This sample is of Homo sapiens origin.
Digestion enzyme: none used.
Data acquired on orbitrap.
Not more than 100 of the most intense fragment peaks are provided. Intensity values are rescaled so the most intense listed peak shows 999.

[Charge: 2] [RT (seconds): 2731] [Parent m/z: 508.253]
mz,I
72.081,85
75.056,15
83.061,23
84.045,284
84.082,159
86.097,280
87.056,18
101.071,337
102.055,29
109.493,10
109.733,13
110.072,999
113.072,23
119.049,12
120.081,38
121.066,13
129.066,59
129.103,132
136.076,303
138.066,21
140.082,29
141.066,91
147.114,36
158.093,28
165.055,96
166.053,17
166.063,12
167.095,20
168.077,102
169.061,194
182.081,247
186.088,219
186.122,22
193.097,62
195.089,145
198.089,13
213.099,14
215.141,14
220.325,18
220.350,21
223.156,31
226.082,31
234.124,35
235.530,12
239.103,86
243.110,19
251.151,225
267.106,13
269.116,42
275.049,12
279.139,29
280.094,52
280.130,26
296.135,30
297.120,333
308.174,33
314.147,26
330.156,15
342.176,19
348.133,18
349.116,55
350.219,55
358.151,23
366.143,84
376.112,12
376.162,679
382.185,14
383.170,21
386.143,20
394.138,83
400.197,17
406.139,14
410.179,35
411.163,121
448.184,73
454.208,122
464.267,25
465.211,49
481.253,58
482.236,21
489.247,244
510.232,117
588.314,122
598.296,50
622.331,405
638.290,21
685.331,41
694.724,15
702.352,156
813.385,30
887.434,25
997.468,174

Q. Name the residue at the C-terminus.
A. Y (tyrosine).

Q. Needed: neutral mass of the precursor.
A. Subtract 1.00728 from the m/z and multiply the result by 2: 1014.491 Da.

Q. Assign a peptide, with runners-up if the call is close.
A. QGQNVLHGY
Chance of being right: 0.99
Close rivals: none found

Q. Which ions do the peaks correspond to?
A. 182.081 = y1, 239.103 = y2, 376.162 = y3, 489.247 = y4, 588.314 = y5, 702.352 = y6, 887.434 = y8, 186.088 = b2, 314.147 = b3, 358.151 = y3-H2O, 685.331 = y6-NH3, 813.385 = y7-NH3, 168.077 = b2-H2O, 169.061 = b2-NH3, 296.135 = b3-H2O, 297.120 = b3-NH3, 410.179 = b4-H2O, 411.163 = b4-NH3, 510.232 = b5-NH3, 622.331 = b6-H2O, 101.071 = a1, 158.093 = a2, 167.095 = int. HG-CO, 195.089 = int. HG, 223.156 = int. LH-CO, 243.110 = int. QN, 251.151 = int. LH, 308.174 = int. LHG, 342.176 = int. QNV, 350.219 = int. VLH, 72.081 = imm V, 84.045 = imm Q-NH3, 86.097 = imm L/I, 87.056 = imm N, 110.072 = imm H, 136.076 = imm Y